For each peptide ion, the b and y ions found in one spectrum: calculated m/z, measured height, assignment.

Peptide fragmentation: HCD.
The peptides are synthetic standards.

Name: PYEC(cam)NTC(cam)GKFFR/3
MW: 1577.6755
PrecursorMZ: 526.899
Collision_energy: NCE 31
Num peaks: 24
175.119 21 y1
261.123 31 b2
299.179 1 y4^2
322.187 18 y2
327.690 4 y5^2
390.166 12 b3
407.705 11 y6^2
458.229 13 y7^2
469.256 52 y3
515.250 14 y8^2
550.197 6 b4
595.266 68 y9^2
597.351 10 y4
629.255 1 b10^2
654.372 52 y5
659.787 85 y10^2
664.240 6 b5
741.319 100 y11^2
765.287 2 b6
814.403 31 y6
915.451 17 y7
1029.493 16 y8
1189.524 11 y9
1318.567 1 y10

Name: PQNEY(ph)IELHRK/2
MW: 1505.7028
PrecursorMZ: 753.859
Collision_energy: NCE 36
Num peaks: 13
147.113 20 y1
226.119 100 b2
303.214 19 y2
340.162 14 b3
440.273 44 y3
469.204 12 b4
553.357 35 y4
641.303 13 y9^2
682.399 34 y5
712.234 12 b5
795.484 12 y6
1038.513 19 y7
1281.599 72 y9

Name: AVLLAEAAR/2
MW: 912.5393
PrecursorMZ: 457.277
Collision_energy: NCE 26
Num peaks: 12
171.113 37 b2
175.119 3 y1
246.156 2 y2
284.197 33 b3
315.682 2 y6^2
317.193 8 y3
372.224 6 y7^2
397.281 4 b4
446.236 21 y4
517.273 100 y5
630.357 71 y6
743.441 71 y7

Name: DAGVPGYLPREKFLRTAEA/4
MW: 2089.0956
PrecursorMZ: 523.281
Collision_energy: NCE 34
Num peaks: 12
187.071 30 b2
244.093 45 b3
343.161 5 b4
515.280 3 b14^3
583.321 100 y15^3
659.367 18 y11^2
660.367 5 y6
715.909 9 y12^2
797.441 16 y13^2
807.436 1 y7
825.952 47 y14^2
874.478 15 y15^2

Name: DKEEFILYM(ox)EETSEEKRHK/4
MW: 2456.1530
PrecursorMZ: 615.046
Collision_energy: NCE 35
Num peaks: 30
147.113 89 y1
244.129 29 b2
284.172 23 y2
284.688 7 y4^2
349.209 3 y5^2
373.172 22 b3
381.687 3 b6^2
440.273 28 y3
457.246 11 y7^2
473.889 4 y11^3
502.214 29 b4
507.770 34 y8^2
519.761 4 b8^2
528.244 23 y12^3
568.368 27 y4
572.291 41 y9^2
636.813 100 y10^2
649.283 91 b5
697.410 18 y5
710.330 94 y11^2
762.367 96 b6
791.862 91 y12^2
826.453 10 y6
848.404 28 y13^2
875.451 37 b7
913.485 17 y7
1014.533 17 y8
1038.514 5 b8
1143.575 7 y9
1272.618 9 y10

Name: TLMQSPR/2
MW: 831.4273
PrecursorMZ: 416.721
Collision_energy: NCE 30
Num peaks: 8
175.119 6 y1
215.139 22 b2
272.172 4 y2
309.655 4 y5^2
359.204 13 y3
487.262 30 y4
618.303 100 y5
731.387 6 y6

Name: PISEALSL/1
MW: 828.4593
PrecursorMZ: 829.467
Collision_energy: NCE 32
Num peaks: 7
211.144 41 b2
219.134 5 y2
298.176 43 b3
427.219 51 b4
498.256 100 b5
611.340 29 b6
698.372 16 b7

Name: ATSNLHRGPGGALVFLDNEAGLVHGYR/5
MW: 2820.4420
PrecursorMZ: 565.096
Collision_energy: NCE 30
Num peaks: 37
173.092 2 b2
175.119 4 y1
266.635 6 y4^2
316.169 5 y5^2
338.182 2 y2
372.711 2 y6^2
395.204 22 y3
401.222 12 y7^2
436.741 18 y8^2
487.251 2 b5
496.257 2 b10^2
501.262 6 y9^2
524.768 9 b11^2
531.295 2 b16^3
532.263 35 y4
558.283 12 y10^2
560.286 59 b12^2
615.797 29 y11^2
616.828 100 b13^2
624.310 3 b6
631.331 24 y5
666.363 86 b14^2
672.339 12 y12^2
739.897 31 b15^2
744.415 6 y6
745.873 6 y13^2
780.411 3 b7
796.439 3 b16^2
801.437 25 y7
837.433 2 b8
853.952 5 b17^2
872.474 17 y8
1001.516 3 y9
1119.565 3 b12
1230.586 2 y11
1232.649 2 b13
1331.718 2 b14

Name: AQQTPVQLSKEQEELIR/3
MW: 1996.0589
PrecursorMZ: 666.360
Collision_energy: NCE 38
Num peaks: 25
175.119 45 y1
200.103 66 b2
288.203 15 y2
328.162 12 b3
401.287 23 y3
429.209 4 b4
522.788 7 y8^2
530.330 26 y4
566.304 7 y9^2
622.846 8 y10^2
659.372 23 y5
669.854 5 b12^2
686.875 9 y11^2
736.409 8 y12^2
784.936 28 y13^2
787.431 43 y6
835.460 5 y14^2
916.473 61 y7
1044.568 35 y8
1131.600 100 y9
1244.684 51 y10
1338.701 2 b12
1372.743 29 y11
1471.812 10 y12
1568.864 13 y13

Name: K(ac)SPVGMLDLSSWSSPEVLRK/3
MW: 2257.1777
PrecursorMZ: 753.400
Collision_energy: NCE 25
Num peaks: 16
258.145 27 b2
454.266 5 b4
694.880 1 y12^2
741.462 4 y6
752.394 2 y13^2
808.936 3 y14^2
828.494 4 y7
874.456 3 y15^2
902.967 23 y16^2
915.526 4 y8
952.501 4 y17^2
1001.027 100 y18^2
1044.543 9 y19^2
1101.605 2 y9
1275.669 2 y11
1388.753 2 y12

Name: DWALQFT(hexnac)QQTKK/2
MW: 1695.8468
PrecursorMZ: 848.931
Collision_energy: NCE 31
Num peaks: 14
147.113 6 y1
275.208 6 y2
302.114 63 b2
373.151 100 b3
376.255 9 y3
486.235 21 b4
504.314 8 y4
614.293 6 b5
632.373 11 y5
761.362 8 b6
936.500 4 y6
1083.568 7 y7
1211.627 7 y8
1324.711 3 y9

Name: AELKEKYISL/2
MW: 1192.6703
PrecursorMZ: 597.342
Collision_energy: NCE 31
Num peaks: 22
132.102 26 y1
201.087 82 b2
219.134 100 y2
314.171 8 b3
332.218 5 y3
431.737 16 b7^2
440.761 15 y7^2
442.266 7 b4
488.279 18 b8^2
495.281 3 y4
497.303 25 y8^2
531.795 9 b9^2
561.824 5 y9^2
571.309 17 b5
623.376 11 y5
699.404 16 b6
752.419 28 y6
862.467 51 b7
880.514 38 y7
975.551 34 b8
993.598 19 y8
1062.583 4 b9